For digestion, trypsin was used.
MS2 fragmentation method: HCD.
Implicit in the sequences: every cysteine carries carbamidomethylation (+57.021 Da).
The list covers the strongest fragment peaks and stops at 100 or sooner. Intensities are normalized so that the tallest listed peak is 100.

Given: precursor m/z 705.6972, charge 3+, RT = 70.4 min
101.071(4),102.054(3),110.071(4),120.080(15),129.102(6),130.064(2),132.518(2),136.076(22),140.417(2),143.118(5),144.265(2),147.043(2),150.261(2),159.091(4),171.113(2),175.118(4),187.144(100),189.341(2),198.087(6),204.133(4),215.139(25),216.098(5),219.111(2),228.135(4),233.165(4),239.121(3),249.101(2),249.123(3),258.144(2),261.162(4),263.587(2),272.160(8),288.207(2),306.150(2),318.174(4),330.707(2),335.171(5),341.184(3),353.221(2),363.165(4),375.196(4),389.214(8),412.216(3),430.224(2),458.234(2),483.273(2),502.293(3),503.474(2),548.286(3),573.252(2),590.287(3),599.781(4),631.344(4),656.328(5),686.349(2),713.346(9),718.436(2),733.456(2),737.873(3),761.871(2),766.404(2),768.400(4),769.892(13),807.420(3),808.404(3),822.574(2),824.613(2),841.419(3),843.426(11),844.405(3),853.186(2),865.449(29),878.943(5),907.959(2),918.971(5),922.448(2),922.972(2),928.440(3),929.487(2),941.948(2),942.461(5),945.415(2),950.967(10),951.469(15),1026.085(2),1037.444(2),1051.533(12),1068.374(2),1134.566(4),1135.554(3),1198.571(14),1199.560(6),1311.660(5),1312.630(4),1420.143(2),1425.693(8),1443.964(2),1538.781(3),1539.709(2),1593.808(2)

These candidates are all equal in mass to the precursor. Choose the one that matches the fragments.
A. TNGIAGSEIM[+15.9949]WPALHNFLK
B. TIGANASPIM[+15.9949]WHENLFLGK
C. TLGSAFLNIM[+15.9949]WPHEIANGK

C, i.e. TLGSAFLNIM[+15.9949]WPHEIANGK.

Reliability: 0.99
Peak labels: [(187.144, "a2"), (865.449, "y8"), (215.139, "b2"), (951.469, "y17++ iso1"), (120.080, "F immonium"), (1198.571, "y10"), (769.892, "y13++"), (1051.533, "y9"), (843.426, "y14++"), (950.967, "y17++"), (713.346, "y12++"), (272.160, "b3"), (1425.693, "y12"), (389.214, "y4"), (129.102, "y1-H2O"), (198.087, "int GSA-H2O"), (656.328, "y11++"), (143.118, "int LG-CO"), (942.461, "y17-NH3++"), (878.943, "y15++"), (216.098, "int GSA"), (1311.660, "y11"), (918.971, "y17-CH4SO++"), (1134.566, "y10-CH4SO"), (110.071, "H immonium"), (768.400, "y7"), (363.165, "int GSAF"), (631.344, "y6"), (159.091, "W immonium"), (318.174, "y3"), (204.133, "y2"), (228.135, "int LN"), (599.781, "y10++"), (412.216, "b5-H2O"), (502.293, "y5"), (1538.781, "y13"), (341.184, "b4-H2O"), (102.054, "E immonium"), (171.113, "int LG"), (219.111, "int AF"), (922.448, "y16++"), (430.224, "b5"), (258.144, "int LGS")]